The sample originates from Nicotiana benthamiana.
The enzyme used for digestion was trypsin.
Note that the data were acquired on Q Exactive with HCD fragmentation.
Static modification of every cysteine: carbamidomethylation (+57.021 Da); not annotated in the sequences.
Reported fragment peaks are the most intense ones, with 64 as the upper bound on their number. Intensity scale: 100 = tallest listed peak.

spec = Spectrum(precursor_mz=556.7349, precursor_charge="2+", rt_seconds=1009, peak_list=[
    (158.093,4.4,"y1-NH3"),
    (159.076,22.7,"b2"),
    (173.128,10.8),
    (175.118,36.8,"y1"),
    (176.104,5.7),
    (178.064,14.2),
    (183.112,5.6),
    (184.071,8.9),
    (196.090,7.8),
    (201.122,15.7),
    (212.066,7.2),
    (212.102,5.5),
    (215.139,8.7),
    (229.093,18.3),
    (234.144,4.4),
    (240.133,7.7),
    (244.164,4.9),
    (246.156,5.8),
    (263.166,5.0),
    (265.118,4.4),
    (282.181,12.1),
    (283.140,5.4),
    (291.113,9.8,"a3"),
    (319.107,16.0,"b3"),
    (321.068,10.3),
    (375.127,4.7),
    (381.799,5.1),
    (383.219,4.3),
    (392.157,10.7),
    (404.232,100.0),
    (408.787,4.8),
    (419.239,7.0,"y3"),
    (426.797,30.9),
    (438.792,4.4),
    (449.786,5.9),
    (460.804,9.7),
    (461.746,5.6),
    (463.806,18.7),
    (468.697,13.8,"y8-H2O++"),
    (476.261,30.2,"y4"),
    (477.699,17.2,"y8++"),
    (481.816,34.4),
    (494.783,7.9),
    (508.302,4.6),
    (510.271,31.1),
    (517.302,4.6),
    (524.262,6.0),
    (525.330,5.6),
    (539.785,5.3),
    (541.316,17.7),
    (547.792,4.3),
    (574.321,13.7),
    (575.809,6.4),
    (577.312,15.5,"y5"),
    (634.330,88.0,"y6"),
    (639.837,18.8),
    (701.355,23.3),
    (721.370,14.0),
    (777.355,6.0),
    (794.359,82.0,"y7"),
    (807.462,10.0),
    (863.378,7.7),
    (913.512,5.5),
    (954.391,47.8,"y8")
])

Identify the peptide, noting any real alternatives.
SACCGTGPFR [secure, 99%]

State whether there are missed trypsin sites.
None.